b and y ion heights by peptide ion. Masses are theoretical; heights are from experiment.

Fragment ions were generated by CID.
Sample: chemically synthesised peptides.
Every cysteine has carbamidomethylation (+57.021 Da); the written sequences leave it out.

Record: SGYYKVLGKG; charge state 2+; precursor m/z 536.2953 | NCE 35
204.13 8 y2
261.16 29 y3
300.14 3 b5++
301.21 1 y6++
308.12 42 b3
374.24 27 y4
382.74 11 y7++
406.22 2 b7++
434.73 3 b8++
464.27 79 y8++
471.19 20 b4
473.31 40 y5
492.78 46 y9++
498.78 16 b9++
599.28 10 b5
601.40 78 y6
698.35 48 b6
764.47 88 y7
811.43 100 b7
868.46 53 b8
927.53 13 y8
984.55 2 y9

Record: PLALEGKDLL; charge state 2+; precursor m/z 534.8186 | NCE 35
211.14 16 b2
245.19 27 y2
282.18 21 b3
355.22 2 b7++
360.21 1 y3
395.27 13 b4
412.73 45 b8++
429.75 1 y8++
469.27 100 b9++
486.29 2 y9++
488.31 7 y4
524.31 22 b5
545.33 20 y5
581.33 3 b6
674.37 19 y6
709.42 7 b7
787.46 17 y7
824.45 61 b8
858.49 53 y8
937.54 71 b9
971.58 5 y9

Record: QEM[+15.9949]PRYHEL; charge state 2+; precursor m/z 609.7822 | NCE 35
398.20 14 y3
479.71 29 b7++
481.23 43 y7++
502.20 14 b4
544.23 100 b8++
561.27 14 y4
814.42 57 y6
958.42 29 b7
961.46 29 y7

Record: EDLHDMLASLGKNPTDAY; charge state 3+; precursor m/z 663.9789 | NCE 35
253.12 4 y2
368.15 2 y3
433.21 1 y8++
463.21 2 b8++
489.75 3 y9++
506.72 6 b9++
533.26 4 y10++
563.27 20 b10++
566.25 6 y5
568.78 3 y11++
591.78 4 b11++
610.25 1 b5
625.32 2 y12++
655.82 2 b12++
680.29 4 y6
712.85 7 b13++
741.29 1 b6
761.37 2 b14++
808.38 5 y7
811.90 14 b15++
854.37 2 b7
865.41 35 y8
869.41 46 b16++
904.93 100 b17++
925.41 5 b8
978.49 2 y9
1012.44 5 b9

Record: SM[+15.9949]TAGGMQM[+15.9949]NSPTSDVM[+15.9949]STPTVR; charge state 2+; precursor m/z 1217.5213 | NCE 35
472.29 81 y4
521.20 2 b6
573.34 15 y5
652.24 1 b7
653.82 1 y12++
660.37 34 y6
780.30 2 b8
807.40 35 y7
827.87 3 y15++
891.90 3 y16++
906.47 33 y8
927.34 6 b9
957.42 4 y17++
985.93 5 y18++
1014.45 23 y19++
1021.50 24 y9
1041.38 18 b10
1049.96 15 y20++
1100.49 20 y21++
1108.53 28 y10
1128.41 27 b11
1174.01 9 y22++
1209.58 2 y11
1306.63 100 y12
1326.51 8 b13
1393.66 39 y13
1413.54 4 b14
1507.71 24 y14
1528.57 15 b15
1627.64 13 b16
1654.74 22 y15
1774.68 13 b17
1782.80 14 y16
1861.71 6 b18
1913.84 4 y17
1962.75 25 b19
1970.86 3 y18

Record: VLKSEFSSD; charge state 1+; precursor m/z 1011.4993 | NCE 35
341.25 3 b3
428.29 15 b4
455.18 3 y4
557.33 27 b5
584.22 2 y5
671.25 12 y6
704.40 100 b6
791.43 72 b7
799.35 78 y7
878.46 83 b8
912.43 13 y8

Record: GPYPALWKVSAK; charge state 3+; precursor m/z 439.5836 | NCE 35
155.08 6 b2
318.14 6 b3
404.25 3 y4
416.26 1 y7++
451.78 2 y8++
500.30 50 y9++
581.83 100 y10++
718.42 1 y6

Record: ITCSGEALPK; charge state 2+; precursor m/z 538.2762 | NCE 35
215.14 22 b2
244.17 31 y2
357.25 24 y3
375.17 4 b3
428.29 6 y4
431.21 81 y8++
462.20 5 b4
481.73 39 y9++
519.22 2 b5
557.33 3 y5
614.35 23 y6
648.27 2 b6
701.38 46 y7
719.30 7 b7
832.39 31 b8
861.41 100 y8
929.44 2 b9
962.46 13 y9

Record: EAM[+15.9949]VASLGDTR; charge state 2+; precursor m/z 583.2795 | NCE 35
276.17 18 y2
348.12 6 b3
391.19 14 y3
447.19 8 b4
448.22 81 y4
483.24 20 y9++
518.23 20 b5
518.76 5 y10++
561.30 35 y5
605.26 6 b6
648.33 100 y6
718.34 12 b7
719.37 64 y7
775.37 4 b8
818.44 23 y8
890.39 7 b9
965.47 3 y9
991.44 1 b10

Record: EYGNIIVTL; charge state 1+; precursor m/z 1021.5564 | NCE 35
445.30 3 y4
464.18 7 b4
558.39 3 y5
577.26 30 b5
672.43 68 y6
690.35 58 b6
729.45 3 y7
789.41 100 b7
890.46 85 b8